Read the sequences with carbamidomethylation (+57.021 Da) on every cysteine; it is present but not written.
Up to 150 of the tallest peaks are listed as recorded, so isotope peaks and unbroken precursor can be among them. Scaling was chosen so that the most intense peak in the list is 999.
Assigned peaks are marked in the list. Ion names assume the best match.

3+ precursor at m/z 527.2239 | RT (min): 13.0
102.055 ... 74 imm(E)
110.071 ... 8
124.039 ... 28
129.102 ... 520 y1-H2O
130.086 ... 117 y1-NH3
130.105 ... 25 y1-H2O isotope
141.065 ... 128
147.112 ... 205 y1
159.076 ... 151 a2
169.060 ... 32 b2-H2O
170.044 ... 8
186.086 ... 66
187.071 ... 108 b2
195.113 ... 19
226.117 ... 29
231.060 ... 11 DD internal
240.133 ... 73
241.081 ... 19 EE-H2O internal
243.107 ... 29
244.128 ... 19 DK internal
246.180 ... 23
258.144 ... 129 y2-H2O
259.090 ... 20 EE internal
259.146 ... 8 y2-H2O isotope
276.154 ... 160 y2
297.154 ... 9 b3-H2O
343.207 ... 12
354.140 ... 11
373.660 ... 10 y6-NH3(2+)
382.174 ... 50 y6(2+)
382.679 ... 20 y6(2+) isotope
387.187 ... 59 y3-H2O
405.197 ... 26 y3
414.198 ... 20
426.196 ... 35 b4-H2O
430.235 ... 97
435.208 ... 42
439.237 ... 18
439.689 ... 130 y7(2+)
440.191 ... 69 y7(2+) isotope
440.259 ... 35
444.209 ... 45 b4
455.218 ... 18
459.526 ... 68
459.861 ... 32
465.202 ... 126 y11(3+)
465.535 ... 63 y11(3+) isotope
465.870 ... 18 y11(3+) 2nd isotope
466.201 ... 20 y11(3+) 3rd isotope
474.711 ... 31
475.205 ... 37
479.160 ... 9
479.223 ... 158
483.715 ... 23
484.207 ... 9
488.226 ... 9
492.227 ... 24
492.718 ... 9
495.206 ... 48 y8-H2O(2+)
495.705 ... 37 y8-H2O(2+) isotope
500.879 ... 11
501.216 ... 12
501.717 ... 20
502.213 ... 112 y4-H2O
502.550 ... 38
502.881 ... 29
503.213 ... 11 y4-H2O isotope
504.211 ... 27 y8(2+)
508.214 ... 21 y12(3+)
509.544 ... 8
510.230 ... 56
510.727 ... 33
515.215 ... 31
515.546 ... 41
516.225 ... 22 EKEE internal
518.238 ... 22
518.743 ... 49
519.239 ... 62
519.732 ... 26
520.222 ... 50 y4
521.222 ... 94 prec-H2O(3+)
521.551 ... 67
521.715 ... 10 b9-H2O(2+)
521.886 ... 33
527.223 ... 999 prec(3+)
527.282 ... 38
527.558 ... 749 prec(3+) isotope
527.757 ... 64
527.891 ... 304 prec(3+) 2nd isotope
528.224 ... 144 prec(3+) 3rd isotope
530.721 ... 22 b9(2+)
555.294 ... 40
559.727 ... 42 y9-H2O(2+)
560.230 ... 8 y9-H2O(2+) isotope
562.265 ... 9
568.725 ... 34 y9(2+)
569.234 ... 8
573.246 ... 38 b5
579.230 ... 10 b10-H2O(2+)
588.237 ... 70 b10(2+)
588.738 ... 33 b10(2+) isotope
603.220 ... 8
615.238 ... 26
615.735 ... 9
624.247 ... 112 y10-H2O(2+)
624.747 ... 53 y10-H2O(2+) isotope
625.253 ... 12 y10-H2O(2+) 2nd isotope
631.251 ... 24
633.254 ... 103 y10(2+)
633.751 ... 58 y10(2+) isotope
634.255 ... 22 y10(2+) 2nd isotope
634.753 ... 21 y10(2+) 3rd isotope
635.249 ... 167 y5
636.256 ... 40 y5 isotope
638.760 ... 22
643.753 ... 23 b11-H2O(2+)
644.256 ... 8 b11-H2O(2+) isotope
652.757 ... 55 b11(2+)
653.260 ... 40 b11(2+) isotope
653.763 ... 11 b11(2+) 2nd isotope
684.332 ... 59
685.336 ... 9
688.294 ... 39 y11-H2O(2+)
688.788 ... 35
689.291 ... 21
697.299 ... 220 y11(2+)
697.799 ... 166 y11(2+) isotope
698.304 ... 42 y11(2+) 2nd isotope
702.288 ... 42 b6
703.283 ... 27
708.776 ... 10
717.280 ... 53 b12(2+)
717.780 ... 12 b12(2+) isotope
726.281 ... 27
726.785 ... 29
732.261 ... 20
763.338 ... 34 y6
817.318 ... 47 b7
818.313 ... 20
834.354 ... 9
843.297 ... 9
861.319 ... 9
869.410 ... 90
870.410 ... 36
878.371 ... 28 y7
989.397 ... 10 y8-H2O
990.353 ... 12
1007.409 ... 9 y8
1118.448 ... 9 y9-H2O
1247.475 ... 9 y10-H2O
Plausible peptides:
1) GEKEEEDKDDEEK: 99%
Elemental formula: C62H98N16O32
Theoretical neutral mass: 1578.6533 Da
Precursor error: -2.2 ppm
Intensity explained: 74%
Order not fixed by the main ion series: none

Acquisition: Sample species: Homo sapiens. Experimental condition: material: cell line; strain: 59M. Peptides were produced with trypsin as the protease. The method of fragmentation was HCD.